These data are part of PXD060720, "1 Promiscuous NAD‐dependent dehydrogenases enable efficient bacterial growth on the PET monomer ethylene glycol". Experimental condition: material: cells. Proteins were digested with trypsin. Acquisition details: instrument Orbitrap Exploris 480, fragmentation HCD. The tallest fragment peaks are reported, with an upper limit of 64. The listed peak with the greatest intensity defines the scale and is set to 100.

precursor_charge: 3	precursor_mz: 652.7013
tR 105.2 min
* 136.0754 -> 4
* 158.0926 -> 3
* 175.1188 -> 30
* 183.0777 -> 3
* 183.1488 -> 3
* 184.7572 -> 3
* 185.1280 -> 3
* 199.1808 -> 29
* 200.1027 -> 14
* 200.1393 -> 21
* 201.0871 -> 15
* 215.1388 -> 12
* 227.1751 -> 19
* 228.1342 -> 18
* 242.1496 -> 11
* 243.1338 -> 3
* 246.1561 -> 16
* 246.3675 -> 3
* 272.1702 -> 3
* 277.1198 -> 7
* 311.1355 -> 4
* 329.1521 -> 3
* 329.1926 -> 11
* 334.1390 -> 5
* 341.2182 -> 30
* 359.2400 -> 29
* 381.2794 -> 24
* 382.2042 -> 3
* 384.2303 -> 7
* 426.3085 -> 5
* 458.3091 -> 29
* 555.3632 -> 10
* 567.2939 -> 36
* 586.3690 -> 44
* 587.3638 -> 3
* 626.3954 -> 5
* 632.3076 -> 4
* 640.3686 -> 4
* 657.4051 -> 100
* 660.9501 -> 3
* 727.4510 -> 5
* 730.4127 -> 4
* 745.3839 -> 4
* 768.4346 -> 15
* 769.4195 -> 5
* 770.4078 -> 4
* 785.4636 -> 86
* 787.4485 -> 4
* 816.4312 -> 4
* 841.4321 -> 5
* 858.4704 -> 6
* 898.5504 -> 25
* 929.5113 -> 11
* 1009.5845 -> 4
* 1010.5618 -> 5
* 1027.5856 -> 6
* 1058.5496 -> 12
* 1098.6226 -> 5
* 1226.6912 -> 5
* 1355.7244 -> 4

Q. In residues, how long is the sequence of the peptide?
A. Length: 18 residues.

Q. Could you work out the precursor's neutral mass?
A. Evaluating 3 × (m/z − 1.00728) gives 1955.082 Da.

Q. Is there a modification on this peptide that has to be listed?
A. No, nothing to report.

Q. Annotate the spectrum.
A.
175.1188 → y1+ +R
246.1561 → y2+ +A
359.2400 → y3+ +I
458.3091 → y4+ +V
586.3690 → y5+ +Q
657.4051 → y6+ +A
785.4636 → y7+ +Q
898.5504 → y8+ +I
1027.5856 → y9+ +E
1098.6226 → y10+ +A
1226.6912 → y12+ +GA
1355.7244 → y13+ +E
227.1751 → b2+ +IL
341.2182 → b3+ +N
730.4127 → b6+ +IFE
858.4704 → b8+ +GA
929.5113 → b9+ +A
1058.5496 → b10+ +E
158.0926 → y1-NH3+
768.4346 → y7-NH3+
1009.5845 → y9-H2O+
1010.5618 → y9-NH3+
769.4195 → b7-H2O+
770.4078 → b7-NH3+
199.1808 → a2+
183.0777 → internal AE-H2O
185.1280 → internal IA
200.1027 → internal QA
200.1393 → internal LN-CO
201.0871 → internal AE
215.1388 → internal EI-CO
228.1342 → internal LN
242.1496 → internal IQ
243.1338 → internal EI
277.1198 → internal FE
334.1390 → internal FEG

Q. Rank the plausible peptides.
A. ILNIFEGAAEIQAQVIAR
P(correct): 0.99

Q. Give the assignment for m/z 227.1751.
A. mz=227.1751; ion=b2+; description=the first 2 residues (IL), charge 1+